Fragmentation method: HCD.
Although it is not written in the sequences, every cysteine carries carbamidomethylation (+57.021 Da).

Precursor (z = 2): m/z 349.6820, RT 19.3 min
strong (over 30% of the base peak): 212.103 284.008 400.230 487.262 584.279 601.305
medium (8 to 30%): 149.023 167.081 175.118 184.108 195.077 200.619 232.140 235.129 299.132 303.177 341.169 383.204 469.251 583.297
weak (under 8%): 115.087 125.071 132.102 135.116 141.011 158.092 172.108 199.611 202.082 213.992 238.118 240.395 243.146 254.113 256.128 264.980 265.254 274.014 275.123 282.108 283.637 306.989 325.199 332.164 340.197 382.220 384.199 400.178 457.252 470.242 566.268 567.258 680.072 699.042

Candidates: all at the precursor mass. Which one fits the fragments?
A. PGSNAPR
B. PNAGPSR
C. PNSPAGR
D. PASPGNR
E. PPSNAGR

Candidate C: PNSPAGR. Matches among the b and y ions: 3 for A, 4 for B, 9 for C, 3 for D and 4 for E.

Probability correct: 99%
Explained peaks: y1 = 175.118; y2 = 232.140; y3 = 303.177; y4 = 400.230; y4^2 = 200.619; y5 = 487.262; y6 = 601.305; b2 = 212.103; b3 = 299.132; y1-NH3 = 158.092; y4-H2O = 382.220; y4-NH3 = 383.204; y5-H2O = 469.251; y5-H2O^2 = 235.129; y6-H2O = 583.297; y6-NH3 = 584.279; b2-NH3 = 195.077; b3-NH3 = 282.108; a2 = 184.108; parent-NH3^2 = 341.169; internal-NS = 202.082; internal-SPA-H2O = 238.118; internal-SPA = 256.128